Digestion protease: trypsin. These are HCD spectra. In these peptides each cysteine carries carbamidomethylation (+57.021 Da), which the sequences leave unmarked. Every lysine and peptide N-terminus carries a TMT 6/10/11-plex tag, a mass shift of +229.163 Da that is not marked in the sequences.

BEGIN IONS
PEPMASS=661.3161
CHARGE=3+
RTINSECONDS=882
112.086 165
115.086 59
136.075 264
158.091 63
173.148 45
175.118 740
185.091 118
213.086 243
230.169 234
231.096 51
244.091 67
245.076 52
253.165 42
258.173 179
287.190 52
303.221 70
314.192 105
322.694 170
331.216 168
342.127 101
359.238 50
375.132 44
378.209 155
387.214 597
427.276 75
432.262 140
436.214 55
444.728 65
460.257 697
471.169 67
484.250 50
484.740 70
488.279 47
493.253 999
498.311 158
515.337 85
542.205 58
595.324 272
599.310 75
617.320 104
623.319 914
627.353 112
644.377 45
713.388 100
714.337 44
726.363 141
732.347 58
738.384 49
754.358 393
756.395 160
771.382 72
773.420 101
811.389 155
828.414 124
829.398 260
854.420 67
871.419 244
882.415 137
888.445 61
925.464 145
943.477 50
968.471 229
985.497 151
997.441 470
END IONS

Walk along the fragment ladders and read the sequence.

The precursor is at m/z 661.3161, its charge is 3+, and its neutral mass is 1980.926 Da.

The y ions, taken from the C-terminus, build up from water plus a proton (19.018):
y1 175.118: +156.100 = R
y ion 515.337: +340.219 = residues not identified by this step
y ion 644.377: +129.040 = E
y ion 773.420: +129.043 = E
y ion 888.445: +115.025 = D
y ion 985.497: +97.052 = P
MH+ minus the last y ion: 996.44 = residues not identified by this step

b ladder as read from the N-terminus, with a proton (1.007) as the base:
b1 331.216: +330.209 = T with the terminal +229.16
b2 460.257: +129.041 = E
b3 623.319: +163.062 = Y
b4 754.358: +131.039 = M
b5 882.415: +128.057 = Q
b6 997.441: +115.026 = D

What the steps support is TEYMQDPDEE{340.219}R; they leave the rest open.

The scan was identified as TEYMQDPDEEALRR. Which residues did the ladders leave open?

The gap of 340.219 is ALR, calculated 340.222.
The peptide's calculated mass is 1980.941 Da.

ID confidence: 99%
Fragment ions: {"y1": 175.118, "y4": 515.337, "y4^2+": 258.173, "y5": 644.377, "y5^2+": 322.694, "y6": 773.420, "y6^2+": 387.214, "y7": 888.445, "y7^2+": 444.728, "y8": 985.497, "y8^2+": 493.253, "b1": 331.216, "b2": 460.257, "b3": 623.319, "b4": 754.358, "b5": 882.415, "b6": 997.441, "y1-17": 158.091, "y2-17": 314.192, "y3-17": 427.276, "y4-17": 498.311, "y5-17": 627.353, "y6-17": 756.395, "y6-18^2+": 378.209, "y7-17": 871.419, "y7-17^2+": 436.214, "y8-17": 968.471, "y8-18^2+": 484.250, "y8-17^2+": 484.740, "a1": 303.221, "a2": 432.262, "a3": 595.324, "a4": 726.363, "a5": 854.420, "int. DP-28": 185.091, "int. DP": 213.086, "int. QD": 244.091, "int. DE": 245.076, "int. PDE": 342.127, "int. MQD": 375.132, "int. PDEE": 471.169, "int. PDEEA": 542.205, "imm. R-17": 112.086, "imm. Y": 136.075, "intact tag": 230.169}